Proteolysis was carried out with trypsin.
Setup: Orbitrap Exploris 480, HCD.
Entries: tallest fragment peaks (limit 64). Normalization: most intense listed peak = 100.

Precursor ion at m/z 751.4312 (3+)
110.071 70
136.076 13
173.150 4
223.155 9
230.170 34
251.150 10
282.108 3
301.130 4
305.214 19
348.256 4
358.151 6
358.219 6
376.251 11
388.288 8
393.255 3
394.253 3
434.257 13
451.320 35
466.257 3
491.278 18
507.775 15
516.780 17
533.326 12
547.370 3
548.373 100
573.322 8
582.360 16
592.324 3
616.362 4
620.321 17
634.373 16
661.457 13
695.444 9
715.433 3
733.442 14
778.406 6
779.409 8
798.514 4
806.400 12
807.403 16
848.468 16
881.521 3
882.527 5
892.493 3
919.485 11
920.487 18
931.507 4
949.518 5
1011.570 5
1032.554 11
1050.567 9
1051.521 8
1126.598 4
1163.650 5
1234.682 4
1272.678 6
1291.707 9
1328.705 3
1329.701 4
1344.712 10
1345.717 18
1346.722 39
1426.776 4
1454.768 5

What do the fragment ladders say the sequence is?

Taking the precursor at m/z 751.4312 with its charge of 3+, we get a neutral mass of 2251.272 Da.

y ladder from the C-terminus, baseline water + proton = 19.018:
y1 451.320: +432.302 = K(+304.21)
y2 548.373: +97.053 = P
y3 661.457: +113.084 = L/I
y4 798.514: +137.057 = H
How far from the last y ion to MH+? 1453.77 = a gap of unknown composition

b series read N-terminus first; origin at a proton (1.007):
b1 434.257: +433.250 = E with the terminal +304.21
b2 533.326: +99.069 = V
b3 634.373: +101.047 = T
b4 733.442: +99.069 = V
b5 848.468: +115.026 = D
b6 949.518: +101.050 = T
b7 1050.567: +101.049 = T
b8 1163.650: +113.083 = L/I
b9 1234.682: +71.032 = A
b10 1291.707: +57.025 = G
b11 1454.768: +163.061 = Y

Sequence matched: (+304.21)-EVTVDTTLAGYHLPK(+304.21) (theoretical mass 2251.271 Da). Caveat: nothing in these steps tells L from I.

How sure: confident
Labelled peaks: imm. H = 110.07, imm. Y = 136.08, int HL-28 = 223.16, int HL = 251.15, int YH = 301.13, tag ion = 305.21, int GYH = 358.15, b1 = 434.26, y1 = 451.32, b2 = 533.33, y2 = 548.37, b3-18 = 616.36, b3 = 634.37, y3 = 661.46, b4-18 = 715.43, b4 = 733.44, y4 = 798.51, b5 = 848.47, b6-18 = 931.51, b6 = 949.52, b7-18 = 1032.55, b7 = 1050.57, b8 = 1163.65, b9 = 1234.68, b10 = 1291.71, a11 = 1426.78, b11 = 1454.77
Apparently also in the isolation window: (+304.21)-ADEWLMK(+304.21) [z=2] - b2 = 491.28, y2 = 582.36, b3 = 620.32, y3 = 695.44, b4 = 806.40, y4 = 881.52, b5 = 919.49